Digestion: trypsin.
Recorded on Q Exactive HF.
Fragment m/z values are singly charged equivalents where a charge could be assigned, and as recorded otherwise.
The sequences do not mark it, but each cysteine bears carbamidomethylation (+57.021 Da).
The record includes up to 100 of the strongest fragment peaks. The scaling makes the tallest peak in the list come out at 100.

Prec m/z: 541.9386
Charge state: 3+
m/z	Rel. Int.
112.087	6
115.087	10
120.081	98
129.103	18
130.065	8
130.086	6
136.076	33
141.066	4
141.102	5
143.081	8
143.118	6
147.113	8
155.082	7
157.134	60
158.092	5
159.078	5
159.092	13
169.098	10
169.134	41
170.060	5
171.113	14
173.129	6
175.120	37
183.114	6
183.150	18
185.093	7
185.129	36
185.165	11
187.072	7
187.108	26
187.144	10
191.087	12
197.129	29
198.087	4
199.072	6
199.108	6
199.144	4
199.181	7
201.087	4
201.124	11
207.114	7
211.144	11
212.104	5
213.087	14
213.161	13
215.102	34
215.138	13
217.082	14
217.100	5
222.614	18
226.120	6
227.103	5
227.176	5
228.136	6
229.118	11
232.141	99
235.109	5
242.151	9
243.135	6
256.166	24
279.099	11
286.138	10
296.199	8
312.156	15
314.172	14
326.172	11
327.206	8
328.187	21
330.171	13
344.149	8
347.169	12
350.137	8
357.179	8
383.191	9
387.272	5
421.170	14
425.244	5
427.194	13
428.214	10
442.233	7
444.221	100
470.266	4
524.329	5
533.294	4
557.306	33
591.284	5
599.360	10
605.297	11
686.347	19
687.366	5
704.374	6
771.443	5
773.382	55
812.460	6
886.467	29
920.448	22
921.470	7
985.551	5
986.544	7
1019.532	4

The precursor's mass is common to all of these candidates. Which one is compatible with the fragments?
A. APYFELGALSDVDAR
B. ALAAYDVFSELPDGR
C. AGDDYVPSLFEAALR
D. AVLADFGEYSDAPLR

(B)

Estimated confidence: 99%
Peak annotations: y1 (175.12); y2 (232.14); y3 (347.17); y4 (444.22); y4++ (222.61); y5 (557.31); y6 (686.35); y7 (773.38); y8 (920.45); y9 (1019.53); b2 (185.13); b3 (256.17); b4 (327.21); b6 (605.30); b7 (704.37); y1-NH3 (158.09); y4-NH3 (427.19); a2 (157.13); int AA-CO (115.09); int AA (143.08); int LP-CO (183.15); int PD-CO (185.09); int DV-CO (187.11); int SE-H2O (199.07); int AY-CO (207.11); int LP (211.14); int PD (213.09); int DV (215.10); int EL-CO (215.14); int SE (217.08); int AY (235.11); int EL (243.14); int YD (279.10); int LPD (326.17); int AYD (350.14); int LPDG (383.19); int AAYD (421.17); R-NH3 immonium (112.09); F immonium (120.08); Y immonium (136.08)